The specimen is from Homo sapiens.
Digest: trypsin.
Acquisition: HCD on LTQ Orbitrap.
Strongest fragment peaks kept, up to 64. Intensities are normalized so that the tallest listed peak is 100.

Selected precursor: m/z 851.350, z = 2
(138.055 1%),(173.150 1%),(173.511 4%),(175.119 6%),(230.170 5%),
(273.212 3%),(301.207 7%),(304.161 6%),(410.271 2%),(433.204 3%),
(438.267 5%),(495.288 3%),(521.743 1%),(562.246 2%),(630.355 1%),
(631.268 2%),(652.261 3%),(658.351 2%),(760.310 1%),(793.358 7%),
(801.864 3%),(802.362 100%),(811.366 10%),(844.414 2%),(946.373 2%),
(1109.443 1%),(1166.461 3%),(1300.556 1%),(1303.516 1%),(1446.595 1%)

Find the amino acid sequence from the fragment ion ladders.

Neutral precursor mass: 1700.685 Da, from m/z 851.350 at charge 2+.

The y series goes from the C-terminus, and its starting value is water plus a proton (19.018):
y1 175.119: +156.101 = R
y2 304.161: +129.042 = E
y3 433.204: +129.043 = E
y4 562.246: +129.042 = E
The gap from the last y ion to the whole peptide (MH+) is 1139.45, which corresponds to a gap of unknown composition

Reading the b ions from the N-terminus, with a proton (1.007) as the start:
b1 301.207: +300.200 = A with the terminal +229.16
b2 438.267: +137.060 = H
b3 495.288: +57.021 = G
b4 658.351: +163.063 = Y
b 844.414: +186.063 = a gap (could be W, or A + D, or E + G, in either order)

Across the two ladders, b 844.414 to the complement of y 562.246: 296.04 = a gap of unknown composition

These singly charged ions give only part of the sequence: (tmt)-AHGY[186.063][296.04]EEER.

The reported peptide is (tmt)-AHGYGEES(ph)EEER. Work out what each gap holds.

GE accounts for the 186.063 gap (calc. 186.064).
ES(ph) accounts for the 296.04 gap (calc. 296.041).
The whole peptide comes to 1700.688 Da, against 1700.685 measured.

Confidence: 0.99
Ions assigned:
175.12 → y1
230.17 → tag ion
273.21 → a1
301.21 → b1
304.16 → y2
410.27 → a2
433.20 → y3
438.27 → b2
495.29 → b3
521.74 → b8-H3PO4++
562.25 → y4
630.36 → a4
631.27 → y5-H3PO4
652.26 → y11-H3PO4++
658.35 → b4
760.31 → y6-H3PO4
802.36 → precursor-H3PO4++
844.41 → b6
946.37 → y8-H3PO4
1109.44 → y9-H3PO4
1166.46 → y10-H3PO4
1300.56 → b10-H3PO4
1303.52 → y11-H3PO4